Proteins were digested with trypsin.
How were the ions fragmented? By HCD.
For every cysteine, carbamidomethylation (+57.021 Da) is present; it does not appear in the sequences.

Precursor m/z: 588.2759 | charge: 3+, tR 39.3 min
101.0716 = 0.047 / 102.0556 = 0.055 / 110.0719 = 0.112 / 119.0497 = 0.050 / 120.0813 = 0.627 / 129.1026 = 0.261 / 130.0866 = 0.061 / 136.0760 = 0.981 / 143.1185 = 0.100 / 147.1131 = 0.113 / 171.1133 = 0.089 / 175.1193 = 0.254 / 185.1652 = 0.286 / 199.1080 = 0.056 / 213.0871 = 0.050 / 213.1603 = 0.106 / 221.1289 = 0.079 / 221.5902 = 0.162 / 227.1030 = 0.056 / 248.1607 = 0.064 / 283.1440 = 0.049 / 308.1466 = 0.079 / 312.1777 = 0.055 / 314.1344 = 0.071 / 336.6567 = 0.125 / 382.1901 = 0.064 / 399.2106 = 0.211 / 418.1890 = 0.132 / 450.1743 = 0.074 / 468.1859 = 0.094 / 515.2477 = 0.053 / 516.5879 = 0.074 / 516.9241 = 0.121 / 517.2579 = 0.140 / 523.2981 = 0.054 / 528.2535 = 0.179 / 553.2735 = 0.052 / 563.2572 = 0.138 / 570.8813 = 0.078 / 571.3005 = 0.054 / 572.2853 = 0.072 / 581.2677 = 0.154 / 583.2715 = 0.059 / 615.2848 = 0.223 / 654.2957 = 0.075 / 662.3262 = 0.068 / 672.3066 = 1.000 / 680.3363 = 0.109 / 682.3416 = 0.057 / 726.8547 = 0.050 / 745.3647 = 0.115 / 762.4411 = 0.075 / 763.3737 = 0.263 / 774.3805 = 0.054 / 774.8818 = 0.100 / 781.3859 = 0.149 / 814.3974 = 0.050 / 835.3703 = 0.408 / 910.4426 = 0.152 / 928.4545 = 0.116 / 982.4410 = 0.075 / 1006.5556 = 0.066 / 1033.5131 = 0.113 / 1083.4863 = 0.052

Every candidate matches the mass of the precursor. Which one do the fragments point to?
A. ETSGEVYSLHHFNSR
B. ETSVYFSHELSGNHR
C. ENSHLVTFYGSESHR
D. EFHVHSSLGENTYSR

C - ENSHLVTFYGSESHR.

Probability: 99%
Peak assignments: 175.1193 -> y1, 312.1777 -> y2, 399.2106 -> y3, 528.2535 -> y4, 615.2848 -> y5, 308.1466 -> y5^2, 672.3066 -> y6, 336.6567 -> y6^2, 835.3703 -> y7, 418.1890 -> y7^2, 982.4410 -> y8, 1083.4863 -> y9, 468.1859 -> b4, 581.2677 -> b5, 680.3363 -> b6, 781.3859 -> b7, 928.4545 -> b8, 654.2957 -> y6-18, 583.2715 -> y10-17^2, 450.1743 -> b4-18, 563.2572 -> b5-18, 662.3262 -> b6-18, 763.3737 -> b7-18, 910.4426 -> b8-18, 102.0556 -> a1, 553.2735 -> a5, 185.1652 -> internal-LV-28, 213.1603 -> internal-LV, 110.0719 -> immonium H, 120.0813 -> immonium F, 136.0760 -> immonium Y